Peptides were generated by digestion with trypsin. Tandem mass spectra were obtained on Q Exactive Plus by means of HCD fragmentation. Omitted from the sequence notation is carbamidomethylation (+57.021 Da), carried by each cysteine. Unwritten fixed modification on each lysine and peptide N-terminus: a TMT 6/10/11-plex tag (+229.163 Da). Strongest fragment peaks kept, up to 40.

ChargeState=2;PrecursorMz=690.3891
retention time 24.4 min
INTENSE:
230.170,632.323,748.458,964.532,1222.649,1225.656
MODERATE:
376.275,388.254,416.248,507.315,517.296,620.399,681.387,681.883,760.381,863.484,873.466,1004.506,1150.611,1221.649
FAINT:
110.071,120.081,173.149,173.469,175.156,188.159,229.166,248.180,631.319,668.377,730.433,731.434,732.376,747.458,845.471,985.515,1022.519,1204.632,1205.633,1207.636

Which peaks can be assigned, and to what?
mz,ion
376.28,y1+ +K
507.32,y2+ +M
620.40,y3+ +I
748.46,y4+ +Q
863.48,y5+ +D
964.53,y6+ +T
416.25,b1+ +W
517.30,b2+ +T
632.32,b3+ +D
760.38,b4+ +Q
873.47,b5+ +I
1004.51,b6+ +M
731.43,y4-NH3+
845.47,y5-H2O+
388.25,a1+
681.39,parent-H2O++
681.88,parent-NH3++
230.17,tag ion

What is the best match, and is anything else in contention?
{"WTDQIMK": 0.99}

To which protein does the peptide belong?
NADH dehydrogenase [ubiquinone] flavoprotein 1, mitochondrial (CTHT_0040970, G0SA46, Chaetomium thermophilum), residues 417 to 423.

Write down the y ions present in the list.
y1, y2, y3, y4, y5 and y6.